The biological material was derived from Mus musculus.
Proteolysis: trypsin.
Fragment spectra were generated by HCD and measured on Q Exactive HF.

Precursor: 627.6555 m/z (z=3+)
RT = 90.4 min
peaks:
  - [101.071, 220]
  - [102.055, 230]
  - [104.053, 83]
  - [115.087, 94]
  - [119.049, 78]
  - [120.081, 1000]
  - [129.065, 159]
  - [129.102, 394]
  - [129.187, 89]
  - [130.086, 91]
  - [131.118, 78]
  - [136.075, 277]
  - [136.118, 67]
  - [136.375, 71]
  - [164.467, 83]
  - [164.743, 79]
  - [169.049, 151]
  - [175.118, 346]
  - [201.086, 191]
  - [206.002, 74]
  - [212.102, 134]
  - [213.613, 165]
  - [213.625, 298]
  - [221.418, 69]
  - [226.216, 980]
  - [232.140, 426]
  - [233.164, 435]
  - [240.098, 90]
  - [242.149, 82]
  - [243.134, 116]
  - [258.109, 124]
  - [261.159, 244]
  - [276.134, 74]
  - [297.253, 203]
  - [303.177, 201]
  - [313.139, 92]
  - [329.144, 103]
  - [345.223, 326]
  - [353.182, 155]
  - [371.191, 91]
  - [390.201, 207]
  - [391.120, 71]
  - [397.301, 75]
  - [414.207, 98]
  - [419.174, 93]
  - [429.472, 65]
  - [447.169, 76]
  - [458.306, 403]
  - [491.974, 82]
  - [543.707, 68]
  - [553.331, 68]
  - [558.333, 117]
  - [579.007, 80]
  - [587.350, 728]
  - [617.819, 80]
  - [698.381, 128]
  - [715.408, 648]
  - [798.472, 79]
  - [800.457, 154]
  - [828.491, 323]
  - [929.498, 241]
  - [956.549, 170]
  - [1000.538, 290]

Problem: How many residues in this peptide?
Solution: Residue count: 16.

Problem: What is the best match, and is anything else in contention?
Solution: LFEMGFAEQLQEIIGR - 0.99

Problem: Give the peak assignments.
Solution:
immonium Q: 101.07
immonium E: 102.06
immonium M: 104.05
immonium F: 120.08
y1: 175.12
int AE: 201.09
y2: 232.14
a2: 233.16
int EQ-H2O: 240.10
int QL: 242.15
int EI: 243.13
int EQ: 258.11
b2: 261.16
int GFA: 276.13
int AEQ: 329.14
y3: 345.22
int EQL-H2O: 353.18
int EQL: 371.19
b3: 390.20
y4: 458.31
y5: 587.35
y6-NH3: 698.38
y6: 715.41
y7: 828.49
y8: 956.55

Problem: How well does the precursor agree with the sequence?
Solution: Calculated m/z 627.6573 implies an error of -2.9 ppm.

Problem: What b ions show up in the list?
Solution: b2 and b3.

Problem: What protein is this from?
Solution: ATP-dependent RNA helicase DDX54 (Ddx54, Q8K4L0), residues 251 to 266.

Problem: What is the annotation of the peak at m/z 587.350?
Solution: m/z 587.350 is identified as y5, representing the last 5 residues (EIIGR), charge 1+.